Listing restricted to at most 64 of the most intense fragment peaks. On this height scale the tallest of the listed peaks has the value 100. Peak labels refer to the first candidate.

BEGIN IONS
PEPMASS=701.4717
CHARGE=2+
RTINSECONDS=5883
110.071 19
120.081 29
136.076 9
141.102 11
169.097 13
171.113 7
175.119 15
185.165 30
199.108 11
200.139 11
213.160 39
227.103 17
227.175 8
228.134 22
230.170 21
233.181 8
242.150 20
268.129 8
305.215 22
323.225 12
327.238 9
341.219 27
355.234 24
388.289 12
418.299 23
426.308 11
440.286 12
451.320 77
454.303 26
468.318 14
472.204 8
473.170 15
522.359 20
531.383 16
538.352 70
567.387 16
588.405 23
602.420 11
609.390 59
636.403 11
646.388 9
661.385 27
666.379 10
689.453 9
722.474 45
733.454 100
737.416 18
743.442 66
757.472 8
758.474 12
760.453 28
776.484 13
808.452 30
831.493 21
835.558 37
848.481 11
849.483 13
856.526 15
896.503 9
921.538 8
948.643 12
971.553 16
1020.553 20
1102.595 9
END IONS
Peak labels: y1 at 451.320, y2 at 538.352, y3 at 609.390, y4 at 722.474, y5 at 835.558, y6 at 948.643, b2 at 213.160, b5 at 454.303, b6 at 567.387, a2 at 185.165, a5 at 426.308, int. LGA at 242.150, int. VLGA at 341.219, int. LGAI at 355.234, tag ion at 305.215
Top hit: IVLGAILLASK(tmtpro) [99%]
Modifications: a TMTpro tag on K11
Elemental formula: C60[13C]7H121N13[15N]2O16
Monoisotopic mass: 1400.9291 Da
Mass error: -0.2 ppm
Share of listed intensity explained: 38%
Bonds covered: 7 of 10

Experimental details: Species sampled: Rattus norvegicus. Hippocampus homogenized in 8 M urea/HEPES by sonication, reduced with TCEP, alkylated with iodoacetamide, trypsin digested; TMTpro labelled, fractionated, phosphopeptides enriched for phospho runs; analysed on Q Exactive HF. Experimental condition: material: hippocampus; time: young adult (8 weeks old at start); tmt mix: ethanol gavage and water gavage rats; fraction: 5. Proteins were proteolysed with trypsin. Mass spectrometer: Q Exactive HF.